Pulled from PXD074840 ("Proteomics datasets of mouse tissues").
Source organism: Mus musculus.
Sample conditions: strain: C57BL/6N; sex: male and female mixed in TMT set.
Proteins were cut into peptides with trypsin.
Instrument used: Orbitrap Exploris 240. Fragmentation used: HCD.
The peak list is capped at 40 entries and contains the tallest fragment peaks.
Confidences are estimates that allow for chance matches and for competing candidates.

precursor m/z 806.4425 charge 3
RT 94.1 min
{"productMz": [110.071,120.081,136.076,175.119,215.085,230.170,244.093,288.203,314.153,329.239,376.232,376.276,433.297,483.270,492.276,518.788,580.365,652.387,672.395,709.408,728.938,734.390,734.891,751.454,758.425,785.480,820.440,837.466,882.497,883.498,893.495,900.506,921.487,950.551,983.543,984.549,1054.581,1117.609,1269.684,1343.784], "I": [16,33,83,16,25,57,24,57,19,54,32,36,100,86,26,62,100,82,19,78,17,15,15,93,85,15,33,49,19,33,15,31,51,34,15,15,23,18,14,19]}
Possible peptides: {"(tmt)-VPPEVMTAVDQALQEFGK(tmt)": "high, 99%"}
Mods: a TMT 6/10/11-plex tag on the N-terminus and a TMT 6/10/11-plex tag on K18
Molecular formula: C103[13C]8H179N23[15N]2O32S
Calculated mass: 2416.3078 Da
Matched intensity: 52%
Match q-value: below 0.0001
Protein's organism: Mus musculus
Interpreted peaks: 120.081: imm(F), 230.170: tag ion, 244.093: internal DQ, 329.239: b1, 376.276: y1, 433.297: y2, 580.365: y3, 652.387: b4, 709.408: y4, 751.454: b5, 820.440: y5-NH3, 837.466: y5, 882.497: b6, 950.551: y6, 983.543: b7, 984.549: b7+i, 1054.581: b8